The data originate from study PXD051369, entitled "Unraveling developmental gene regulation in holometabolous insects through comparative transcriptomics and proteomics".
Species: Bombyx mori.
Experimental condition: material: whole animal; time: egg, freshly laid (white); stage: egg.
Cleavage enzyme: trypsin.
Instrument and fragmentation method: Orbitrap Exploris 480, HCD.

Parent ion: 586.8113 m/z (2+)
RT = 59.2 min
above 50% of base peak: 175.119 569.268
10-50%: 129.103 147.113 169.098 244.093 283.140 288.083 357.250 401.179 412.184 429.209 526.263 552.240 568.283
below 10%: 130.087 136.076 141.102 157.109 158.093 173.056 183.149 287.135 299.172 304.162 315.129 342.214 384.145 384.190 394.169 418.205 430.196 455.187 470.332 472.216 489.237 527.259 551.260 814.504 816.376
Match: GDDASEKIPLK, probability 0.99
Chemical formula: C50H85N13O19; Backbone bonds with an ion: 6 of 10; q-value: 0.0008; Neutral mass: 1171.608 Da; Cleavage: one end was not made by the enzyme; Order not fixed by the main ion series: G1-D2, S5-K7, P9-L10
Matched peaks: y1-H2O at 129.103 | y1-NH3 at 130.087 | y1 at 147.113 | b2 at 173.056 | b3 at 288.083 | y3 at 357.250 | y4 at 470.332 | y7 at 814.504 | b8 at 816.376